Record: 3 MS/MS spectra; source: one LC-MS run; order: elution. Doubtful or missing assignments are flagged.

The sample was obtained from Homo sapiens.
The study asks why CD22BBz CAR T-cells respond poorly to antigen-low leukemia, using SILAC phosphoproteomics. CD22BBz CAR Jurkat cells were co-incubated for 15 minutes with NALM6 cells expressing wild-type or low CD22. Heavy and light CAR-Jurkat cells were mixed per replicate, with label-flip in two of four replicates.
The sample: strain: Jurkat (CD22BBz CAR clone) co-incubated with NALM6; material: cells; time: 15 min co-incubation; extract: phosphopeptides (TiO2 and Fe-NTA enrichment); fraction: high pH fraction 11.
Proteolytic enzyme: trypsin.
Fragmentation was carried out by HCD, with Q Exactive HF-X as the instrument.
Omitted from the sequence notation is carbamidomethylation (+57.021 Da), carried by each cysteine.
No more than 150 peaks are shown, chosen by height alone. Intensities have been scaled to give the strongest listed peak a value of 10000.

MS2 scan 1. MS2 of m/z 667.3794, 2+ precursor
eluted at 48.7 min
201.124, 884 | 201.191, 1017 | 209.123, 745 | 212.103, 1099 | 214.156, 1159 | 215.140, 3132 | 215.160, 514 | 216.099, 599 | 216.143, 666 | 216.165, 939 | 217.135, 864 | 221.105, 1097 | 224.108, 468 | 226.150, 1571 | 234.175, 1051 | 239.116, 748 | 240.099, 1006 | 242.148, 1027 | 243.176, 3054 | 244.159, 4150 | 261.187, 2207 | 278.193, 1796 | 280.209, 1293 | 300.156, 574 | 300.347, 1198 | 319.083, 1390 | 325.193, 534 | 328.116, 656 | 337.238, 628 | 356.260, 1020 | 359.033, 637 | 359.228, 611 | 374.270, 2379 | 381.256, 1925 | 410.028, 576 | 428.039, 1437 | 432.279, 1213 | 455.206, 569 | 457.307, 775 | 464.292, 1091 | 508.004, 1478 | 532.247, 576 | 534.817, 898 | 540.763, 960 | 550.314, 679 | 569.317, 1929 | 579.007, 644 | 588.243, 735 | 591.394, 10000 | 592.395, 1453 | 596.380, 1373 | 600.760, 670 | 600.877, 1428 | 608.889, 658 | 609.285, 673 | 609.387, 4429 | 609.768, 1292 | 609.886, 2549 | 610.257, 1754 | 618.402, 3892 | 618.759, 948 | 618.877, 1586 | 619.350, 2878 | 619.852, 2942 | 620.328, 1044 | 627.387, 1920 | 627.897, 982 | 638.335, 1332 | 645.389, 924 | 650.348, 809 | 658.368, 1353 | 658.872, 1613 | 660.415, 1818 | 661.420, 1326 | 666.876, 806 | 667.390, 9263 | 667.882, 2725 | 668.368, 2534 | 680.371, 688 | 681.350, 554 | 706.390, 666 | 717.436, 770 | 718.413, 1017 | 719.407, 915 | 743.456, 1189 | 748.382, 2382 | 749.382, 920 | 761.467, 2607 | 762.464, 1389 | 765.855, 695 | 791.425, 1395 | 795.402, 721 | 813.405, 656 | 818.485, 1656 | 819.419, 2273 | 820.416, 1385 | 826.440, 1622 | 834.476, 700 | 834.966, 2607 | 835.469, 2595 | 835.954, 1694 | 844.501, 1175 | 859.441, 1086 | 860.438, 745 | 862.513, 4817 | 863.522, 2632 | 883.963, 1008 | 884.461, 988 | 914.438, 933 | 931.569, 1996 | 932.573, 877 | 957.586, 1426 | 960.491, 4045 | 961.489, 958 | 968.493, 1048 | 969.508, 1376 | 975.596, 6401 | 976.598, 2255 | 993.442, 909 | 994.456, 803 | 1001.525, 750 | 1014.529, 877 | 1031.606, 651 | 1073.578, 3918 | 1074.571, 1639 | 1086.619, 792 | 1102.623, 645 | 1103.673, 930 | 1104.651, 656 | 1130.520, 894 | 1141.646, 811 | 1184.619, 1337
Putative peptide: K[+4.0251]QITTS[+79.9663]PITVR[+6.0201] (very strong, 98%)
Elemental formula: C48[13C]6H95[2H]4N16O20P; Share of listed intensity explained: 32%; From protein: Serine/threonine-protein kinase LATS1 (LATS1, O95835); Protein's organism: Homo sapiens
Assigned peaks: 591.394 -> y5; 975.596 -> y9-H3PO4; 862.513 -> y8-H3PO4; 244.159 -> b2-NH3; 960.491 -> y8; 1073.578 -> y9; 243.176 -> b2-H2O; 863.522 -> y8-H3PO4 M+1; 761.467 -> y7-H3PO4; 374.270 -> b3; 976.598 -> y9-H3PO4 M+1; 261.187 -> b2; 381.256 -> y3; 660.415 -> y6-H3PO4; 658.872 -> precursor-NH3 2+; 592.395 -> y5 M+1; 762.464 -> y7-H3PO4 M+1; 658.368 -> precursor-H2O 2+; 661.420 -> y6-H3PO4 M+1; 280.209 -> y2; 859.441 -> y7; 356.260 -> b3-H2O; 961.489 -> y8 M+1; 645.389 -> b6-H3PO4; 457.307 -> b4-H2O; 860.438 -> y7 M+1

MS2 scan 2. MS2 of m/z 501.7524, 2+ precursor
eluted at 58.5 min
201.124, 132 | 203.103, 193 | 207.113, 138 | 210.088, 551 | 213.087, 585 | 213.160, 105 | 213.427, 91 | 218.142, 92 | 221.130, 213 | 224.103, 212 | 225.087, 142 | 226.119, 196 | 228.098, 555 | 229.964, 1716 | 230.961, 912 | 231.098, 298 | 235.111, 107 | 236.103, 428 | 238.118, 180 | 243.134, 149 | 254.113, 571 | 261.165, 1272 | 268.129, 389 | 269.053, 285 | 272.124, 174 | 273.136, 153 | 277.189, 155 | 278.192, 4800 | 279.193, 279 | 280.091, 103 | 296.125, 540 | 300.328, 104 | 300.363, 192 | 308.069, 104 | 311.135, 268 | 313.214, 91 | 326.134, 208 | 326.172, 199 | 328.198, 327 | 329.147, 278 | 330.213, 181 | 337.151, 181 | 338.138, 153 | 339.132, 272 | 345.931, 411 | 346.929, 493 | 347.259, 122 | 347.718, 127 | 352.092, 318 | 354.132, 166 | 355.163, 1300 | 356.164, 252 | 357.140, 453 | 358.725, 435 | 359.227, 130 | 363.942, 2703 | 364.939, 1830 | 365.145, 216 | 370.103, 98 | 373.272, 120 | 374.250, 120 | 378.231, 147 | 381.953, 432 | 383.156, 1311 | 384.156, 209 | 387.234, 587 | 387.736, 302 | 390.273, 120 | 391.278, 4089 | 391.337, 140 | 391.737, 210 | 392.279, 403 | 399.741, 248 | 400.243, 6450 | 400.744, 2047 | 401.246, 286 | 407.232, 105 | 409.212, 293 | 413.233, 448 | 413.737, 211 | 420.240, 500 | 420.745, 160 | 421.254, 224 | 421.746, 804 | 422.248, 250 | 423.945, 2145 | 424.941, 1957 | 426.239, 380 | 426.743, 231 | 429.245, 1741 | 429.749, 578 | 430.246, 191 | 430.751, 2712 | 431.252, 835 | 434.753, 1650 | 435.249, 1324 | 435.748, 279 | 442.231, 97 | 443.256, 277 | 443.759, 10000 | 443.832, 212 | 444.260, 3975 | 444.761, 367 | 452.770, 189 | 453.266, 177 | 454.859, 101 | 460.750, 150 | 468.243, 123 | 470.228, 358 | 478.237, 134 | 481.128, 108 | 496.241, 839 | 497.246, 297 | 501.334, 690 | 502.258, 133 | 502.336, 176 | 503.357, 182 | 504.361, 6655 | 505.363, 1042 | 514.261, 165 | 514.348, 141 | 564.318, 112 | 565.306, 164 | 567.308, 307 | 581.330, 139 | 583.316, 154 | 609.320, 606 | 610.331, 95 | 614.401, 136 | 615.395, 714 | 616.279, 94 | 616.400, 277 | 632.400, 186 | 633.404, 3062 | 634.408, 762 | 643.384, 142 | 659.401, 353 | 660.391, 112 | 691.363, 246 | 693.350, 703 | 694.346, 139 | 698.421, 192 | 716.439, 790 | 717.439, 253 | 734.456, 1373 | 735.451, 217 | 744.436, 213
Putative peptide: S[+79.9663]TTELLPR[+6.0201] (moderate, 65%) or ST[+79.9663]TELLPR[+6.0201] (very weak, 30%)
These differ only in where the modification sits.
From protein: Serine/threonine-protein kinase D2 (PRKD2, Q9BZL6); Protein's organism: Homo sapiens
Assigned peaks, taking the likeliest candidate: 504.361 -> y4; 278.192 -> y2; 391.278 -> y3; 633.404 -> y5; 734.456 -> y6; 261.165 -> y2-NH3; 505.363 -> y4 M+1; 716.439 -> y6-H2O; 634.408 -> y5 M+1; 615.395 -> y5-H2O; 358.725 -> y6-H2O 2+; 392.279 -> y3 M+1; 352.092 -> b3-H2O; 269.053 -> b2; 279.193 -> y2 M+1; 616.400 -> y5-H2O M+1; 717.439 -> y6-H2O M+1; 272.124 -> b3-H3PO4; 359.227 -> y6-H2O 2+ M+1; 374.250 -> y3-NH3; 370.103 -> b3

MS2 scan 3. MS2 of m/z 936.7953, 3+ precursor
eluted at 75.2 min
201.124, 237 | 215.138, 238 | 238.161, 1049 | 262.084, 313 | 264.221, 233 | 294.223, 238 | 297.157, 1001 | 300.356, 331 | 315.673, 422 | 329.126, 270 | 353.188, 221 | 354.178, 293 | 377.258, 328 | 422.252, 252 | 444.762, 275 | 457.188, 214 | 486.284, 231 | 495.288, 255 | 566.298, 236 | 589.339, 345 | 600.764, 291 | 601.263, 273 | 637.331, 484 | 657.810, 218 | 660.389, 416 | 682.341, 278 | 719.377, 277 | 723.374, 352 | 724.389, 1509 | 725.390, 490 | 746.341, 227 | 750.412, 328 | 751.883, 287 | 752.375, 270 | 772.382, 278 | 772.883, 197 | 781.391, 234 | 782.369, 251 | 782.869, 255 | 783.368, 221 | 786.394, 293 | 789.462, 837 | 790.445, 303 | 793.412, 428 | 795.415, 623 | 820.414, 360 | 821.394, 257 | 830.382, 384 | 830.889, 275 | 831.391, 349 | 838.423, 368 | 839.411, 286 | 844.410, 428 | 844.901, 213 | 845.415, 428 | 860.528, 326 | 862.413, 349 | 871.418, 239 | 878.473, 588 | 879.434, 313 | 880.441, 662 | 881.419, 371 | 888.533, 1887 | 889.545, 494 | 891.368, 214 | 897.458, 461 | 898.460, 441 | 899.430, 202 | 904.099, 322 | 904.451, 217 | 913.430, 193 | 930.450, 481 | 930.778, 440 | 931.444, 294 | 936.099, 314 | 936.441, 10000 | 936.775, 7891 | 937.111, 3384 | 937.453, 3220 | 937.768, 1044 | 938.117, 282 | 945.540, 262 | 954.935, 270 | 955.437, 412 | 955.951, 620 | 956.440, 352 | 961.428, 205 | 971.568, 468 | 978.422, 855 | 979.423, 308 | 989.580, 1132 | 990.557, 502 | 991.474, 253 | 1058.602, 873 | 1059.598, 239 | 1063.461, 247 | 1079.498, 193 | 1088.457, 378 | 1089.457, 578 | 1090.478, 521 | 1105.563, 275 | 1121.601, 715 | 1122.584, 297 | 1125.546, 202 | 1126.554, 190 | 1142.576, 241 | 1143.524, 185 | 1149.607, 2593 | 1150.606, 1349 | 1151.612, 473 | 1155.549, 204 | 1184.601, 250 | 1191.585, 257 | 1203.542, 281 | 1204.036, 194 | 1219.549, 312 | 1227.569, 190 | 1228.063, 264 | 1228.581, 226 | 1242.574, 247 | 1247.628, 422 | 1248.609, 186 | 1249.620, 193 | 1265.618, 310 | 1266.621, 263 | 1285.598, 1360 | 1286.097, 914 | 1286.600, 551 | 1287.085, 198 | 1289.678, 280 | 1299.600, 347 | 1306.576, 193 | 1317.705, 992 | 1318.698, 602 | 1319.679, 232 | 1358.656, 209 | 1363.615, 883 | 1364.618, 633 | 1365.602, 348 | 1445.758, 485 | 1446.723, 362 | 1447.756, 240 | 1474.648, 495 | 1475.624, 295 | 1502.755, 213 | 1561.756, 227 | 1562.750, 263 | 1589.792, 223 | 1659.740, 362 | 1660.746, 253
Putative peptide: LTR[+6.0201]PDSLVTCPAQGSLQSS[+79.9663]PSM[+15.9949]EIK[+4.0251] (strong, 95%)
Elemental formula: C107[13C]6H189[2H]4N32O44PS2; Share of listed intensity explained: 36%; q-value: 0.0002; From protein: Transcription factor-like 5 protein (TCFL5, Q9UL49); Protein's organism: Homo sapiens
Assigned peaks: 1149.607 -> b10; 888.533 -> b8; 724.389 -> y6; 1150.606 -> b10 M+1; 989.580 -> b9; 297.157 -> internal-PAQ; 1317.705 -> b12; 1363.615 -> y12; 978.422 -> y8; 789.462 -> b7; 1121.601 -> y10-H3PO4; 880.441 -> y8-H3PO4; 1364.618 -> y12 M+1; 795.415 -> b15 2+; 1318.698 -> b12 M+1; 1089.457 -> y9-NH3; 1474.648 -> y13-NH3; 725.390 -> y6 M+1; 1445.758 -> b13; 1151.612 -> b10 M+2; 971.568 -> b9-H2O; 793.412 -> y7-H3PO4; 660.389 -> y6-CH4SO; 830.382 -> y15 2+; 1088.457 -> y9-H2O; 1659.740 -> y15; 723.374 -> b13 2+; 831.391 -> y15 2+ M+2; 589.339 -> b5; 377.258 -> b3; 860.528 -> a8; 262.084 -> internal-TC; 1219.549 -> y10; 1265.618 -> y12-H3PO4; 979.423 -> y8 M+1; 786.394 -> b15-H2O 2+; 354.178 -> y6-NH3 2+; 751.883 -> b14 2+; 444.762 -> b8 2+; 830.889 -> y15 2+ M+1; 329.126 -> internal-CPA; 1562.750 -> y15-H3PO4 M+1; 1266.621 -> y12-H3PO4 M+1; 821.394 -> y15-H2O 2+; 495.288 -> b9 2+; 1660.746 -> y15 M+1; 215.138 -> b2; 201.124 -> internal-SL; 566.298 -> b10-H2O 2+; 781.391 -> y15-H3PO4 2+; 264.221 -> y2; 486.284 -> b9-H2O 2+; 1561.756 -> y15-H3PO4; 746.341 -> y13 2+; 1589.792 -> b15; 891.368 -> y7; 457.188 -> internal-CPAQ; 1502.755 -> b14; 1306.576 -> y11; 1248.609 -> y23-H3PO4 2+